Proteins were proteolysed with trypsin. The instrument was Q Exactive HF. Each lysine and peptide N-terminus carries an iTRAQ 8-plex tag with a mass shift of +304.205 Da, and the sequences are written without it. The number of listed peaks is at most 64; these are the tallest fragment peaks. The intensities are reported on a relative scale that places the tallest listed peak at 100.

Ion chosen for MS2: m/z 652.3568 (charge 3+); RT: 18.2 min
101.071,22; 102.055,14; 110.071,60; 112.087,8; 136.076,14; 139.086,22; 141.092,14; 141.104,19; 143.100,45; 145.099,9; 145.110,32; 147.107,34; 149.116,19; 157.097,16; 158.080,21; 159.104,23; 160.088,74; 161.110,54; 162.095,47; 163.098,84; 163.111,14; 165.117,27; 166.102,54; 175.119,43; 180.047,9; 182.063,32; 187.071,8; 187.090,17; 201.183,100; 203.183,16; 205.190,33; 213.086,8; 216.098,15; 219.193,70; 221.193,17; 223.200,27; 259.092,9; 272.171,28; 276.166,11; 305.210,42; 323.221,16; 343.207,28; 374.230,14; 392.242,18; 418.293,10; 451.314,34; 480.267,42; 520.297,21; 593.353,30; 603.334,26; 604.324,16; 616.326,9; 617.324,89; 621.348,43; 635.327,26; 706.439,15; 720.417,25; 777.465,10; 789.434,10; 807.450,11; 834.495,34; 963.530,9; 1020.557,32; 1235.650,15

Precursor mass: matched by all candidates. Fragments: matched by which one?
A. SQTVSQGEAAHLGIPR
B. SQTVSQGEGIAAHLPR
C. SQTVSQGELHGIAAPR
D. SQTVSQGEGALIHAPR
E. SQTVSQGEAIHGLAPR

SQTVSQGEGALIHAPR, labeled D. Matching b and y ions: 11 for A, 13 for B, 12 for C, 16 for D and 12 for E.

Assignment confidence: near certain, 99%
Ion assignments: imm H 110.07, b3+ 621.35, y1+ 175.12, y4+ 480.27, whole tag 305.21, y8+ 834.50, y10+ 1020.56, y5+ 593.35, y3+ 343.21, y2+ 272.17, b3-H2O+ 603.33, b4+ 720.42, imm Q 101.07, b2+ 520.30, b1+ 392.24, b3-NH3+ 604.32, y6+ 706.44, y12+ 1235.65, imm E 102.06, b5+ 807.45, y7+ 777.47, b5-H2O+ 789.43, y9+ 963.53, imm R-NH3 112.09